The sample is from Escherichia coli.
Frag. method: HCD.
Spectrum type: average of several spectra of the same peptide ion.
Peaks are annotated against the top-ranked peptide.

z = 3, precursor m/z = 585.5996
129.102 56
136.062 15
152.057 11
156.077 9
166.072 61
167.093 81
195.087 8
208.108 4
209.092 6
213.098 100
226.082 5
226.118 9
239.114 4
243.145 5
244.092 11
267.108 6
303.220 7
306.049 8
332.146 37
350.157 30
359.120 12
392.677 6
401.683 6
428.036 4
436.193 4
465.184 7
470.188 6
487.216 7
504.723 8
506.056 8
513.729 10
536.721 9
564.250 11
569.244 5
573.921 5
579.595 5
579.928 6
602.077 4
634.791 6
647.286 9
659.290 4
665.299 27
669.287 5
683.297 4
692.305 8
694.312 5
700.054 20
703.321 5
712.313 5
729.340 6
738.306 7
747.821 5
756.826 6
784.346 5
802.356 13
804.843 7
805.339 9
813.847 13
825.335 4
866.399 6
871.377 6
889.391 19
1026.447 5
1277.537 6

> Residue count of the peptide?
14 residues long.

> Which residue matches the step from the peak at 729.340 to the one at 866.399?
The residue mass of histidine (H) is 137.059, which matches the gap of 137.059.

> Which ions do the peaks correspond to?
mz,ion
195.087,y1-H2O
213.098,y1
226.082,internal NE-H2O
226.118,b2-NH3
239.114,internal HT
243.145,b2
244.092,internal NE
267.108,internal EH
332.146,y2-H2O
350.157,y2
359.120,internal NED
392.677,y6-H2O²⁺
401.683,y6²⁺
436.193,y7-H2O²⁺
465.184,y3
470.188,b4-NH3
487.216,b4
504.723,y8-H2O²⁺
513.729,y8²⁺
564.250,y4
569.244,y9-H2O²⁺
579.595,parent-H2O³⁺
579.928,parent-NH3³⁺
634.791,y10²⁺
647.286,y5-H2O
665.299,y5
683.297,y11-H2O²⁺
692.305,y11²⁺
694.312,b12-H2O²⁺
703.321,b12²⁺
712.313,b6-NH3
729.340,b6
747.821,y12-H2O²⁺
756.826,y12²⁺
784.346,y6-H2O
802.356,y6
804.843,y13-H2O²⁺
805.339,y13-NH3²⁺
813.847,y13²⁺
866.399,b7
871.377,y7-H2O
889.391,y7
1026.447,y8

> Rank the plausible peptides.
KNEDIEHSHTVDHH(+57.02)
Estimated confidence: 0.90
Other possibilities: KNEDIEHSHTVDH(+57.02)H [0.10]
The peaks do not settle the modification site.